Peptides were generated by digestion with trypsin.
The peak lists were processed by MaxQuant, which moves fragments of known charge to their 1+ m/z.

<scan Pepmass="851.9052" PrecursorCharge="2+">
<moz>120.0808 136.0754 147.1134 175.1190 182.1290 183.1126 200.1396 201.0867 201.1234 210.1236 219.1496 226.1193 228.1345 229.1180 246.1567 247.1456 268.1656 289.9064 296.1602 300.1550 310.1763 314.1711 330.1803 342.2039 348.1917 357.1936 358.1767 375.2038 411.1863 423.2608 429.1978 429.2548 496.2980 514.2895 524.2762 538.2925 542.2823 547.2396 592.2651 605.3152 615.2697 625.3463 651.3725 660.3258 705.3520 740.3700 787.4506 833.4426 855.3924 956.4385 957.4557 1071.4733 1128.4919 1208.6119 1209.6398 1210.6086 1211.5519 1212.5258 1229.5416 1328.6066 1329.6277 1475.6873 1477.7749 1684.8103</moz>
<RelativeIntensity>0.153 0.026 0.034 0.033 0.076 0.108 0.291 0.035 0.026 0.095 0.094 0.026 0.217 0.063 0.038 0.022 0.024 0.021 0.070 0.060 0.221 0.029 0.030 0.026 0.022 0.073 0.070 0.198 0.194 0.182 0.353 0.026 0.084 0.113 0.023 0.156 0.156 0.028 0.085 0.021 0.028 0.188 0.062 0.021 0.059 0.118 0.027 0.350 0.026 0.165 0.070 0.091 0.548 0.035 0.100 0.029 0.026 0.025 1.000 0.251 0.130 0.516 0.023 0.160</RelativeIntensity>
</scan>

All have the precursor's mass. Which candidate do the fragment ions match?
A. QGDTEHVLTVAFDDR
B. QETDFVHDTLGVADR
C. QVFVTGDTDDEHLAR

C, sequence QVFVTGDTDDEHLAR. Matched b and y ions per candidate: 1 for A, 2 for B and 15 for C.

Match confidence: 99%
Peak identities: 175.1190: y1 +R, 246.1567: y2 +A, 496.2980: y4 +HL, 625.3463: y5 +E, 740.3700: y6 +D, 855.3924: y7 +D, 956.4385: y8 +T, 1071.4733: y9 +D, 1128.4919: y10 +G, 1229.5416: y11 +T, 615.2697: y11++, 1328.6066: y12 +V, 1475.6873: y13 +F, 228.1345: b2 +QV, 375.2038: b3 +F, 1212.5258: y11-NH3, 210.1236: b2-H2O, 357.1936: b3-H2O, 358.1767: b3-NH3, 200.1396: a2, 183.1126: internal VT-H2O, 201.1234: internal VT, 219.1496: internal VF-CO, 247.1456: internal VF, 330.1803: internal FVT-H2O, 348.1917: internal FVT, 120.0808: F immonium